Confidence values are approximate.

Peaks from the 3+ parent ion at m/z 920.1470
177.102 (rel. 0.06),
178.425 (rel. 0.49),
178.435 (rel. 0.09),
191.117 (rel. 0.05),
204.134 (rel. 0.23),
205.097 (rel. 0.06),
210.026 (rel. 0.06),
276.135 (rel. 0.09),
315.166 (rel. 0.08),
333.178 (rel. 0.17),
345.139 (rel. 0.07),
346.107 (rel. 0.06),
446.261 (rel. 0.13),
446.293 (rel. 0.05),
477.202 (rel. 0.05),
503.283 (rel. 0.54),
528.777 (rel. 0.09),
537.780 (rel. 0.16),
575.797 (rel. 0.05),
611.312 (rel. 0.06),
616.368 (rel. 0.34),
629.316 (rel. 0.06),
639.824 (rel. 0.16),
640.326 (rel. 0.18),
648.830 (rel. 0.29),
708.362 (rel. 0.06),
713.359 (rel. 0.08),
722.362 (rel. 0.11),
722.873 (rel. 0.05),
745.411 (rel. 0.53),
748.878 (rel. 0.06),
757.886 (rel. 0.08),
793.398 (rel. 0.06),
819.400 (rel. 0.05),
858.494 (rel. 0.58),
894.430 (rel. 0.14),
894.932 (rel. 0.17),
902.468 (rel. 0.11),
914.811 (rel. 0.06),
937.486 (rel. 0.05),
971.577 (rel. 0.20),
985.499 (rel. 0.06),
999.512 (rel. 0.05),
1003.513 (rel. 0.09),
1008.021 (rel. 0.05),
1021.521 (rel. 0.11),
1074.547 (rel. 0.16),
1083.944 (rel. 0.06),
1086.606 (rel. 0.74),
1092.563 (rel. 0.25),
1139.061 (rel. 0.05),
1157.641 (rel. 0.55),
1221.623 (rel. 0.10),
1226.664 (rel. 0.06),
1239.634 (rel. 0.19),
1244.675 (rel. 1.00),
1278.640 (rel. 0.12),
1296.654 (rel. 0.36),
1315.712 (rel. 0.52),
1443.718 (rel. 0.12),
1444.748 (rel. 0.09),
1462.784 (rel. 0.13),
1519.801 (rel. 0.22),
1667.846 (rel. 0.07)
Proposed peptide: ESM(+15.99)LKTTLTAFGFASADLIEIGLEGK, probability 99%
Formula: C123H200N28O41S; Calculated monoisotopic mass: 2757.4146 Da; Precursor mass error: +1.6 ppm; Bond coverage: 17 of 25; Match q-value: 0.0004; Protein match: Apolipoprotein B-100 (APOB, P04114); Stretches of unproven order: E1-L4, K5-T9, G25-K26
Ions assigned: 1244.675 [y12], 1086.606 [y10], 858.494 [y8], 1157.641 [y11], 503.283 [y5], 745.411 [y7], 1315.712 [y13], 1296.654 [b12], 616.368 [y6], 648.830 [b12++], 1092.563 [b10], 204.134 [y2], 1519.801 [y15], 971.577 [y9], 1239.634 [b11], 640.326 [b12-H2O++ iso1], 894.932 [b17++ iso1], 333.178 [y3], 537.780 [b10-H2O++], 1074.547 [b10-H2O], 639.824 [b12-H2O++], 894.430 [b17++], 446.261 [y4], 1462.784 [y14], 1443.718 [b13], 1278.640 [b12-H2O], 722.362 [b13++], 902.468 [b8-H2O], 1021.521 [b9], 1221.623 [b11-H2O], 276.135 [internal-AFG], 1003.513 [b9-H2O], 757.886 [b14++], 315.166 [y3-H2O], 713.359 [b13-H2O++], 345.139 [internal-ASAD], 346.107 [b3-H2O], 177.102 [internal-FG-CO], 611.312 [b11-H2O++], 748.878 [b14-H2O++], 1226.664 [y12-H2O], 205.097 [internal-FG], 477.202 [b4]

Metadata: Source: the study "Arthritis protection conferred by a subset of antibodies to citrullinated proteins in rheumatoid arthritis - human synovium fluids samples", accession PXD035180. The sample originates from Homo sapiens. Experimental condition: material: synovial fluid, immunoprecipitated; clinical group: rheumatoid arthritis. The proteins had been digested by trypsin. Spectra were recorded on Orbitrap Fusion Lumos using HCD fragmentation.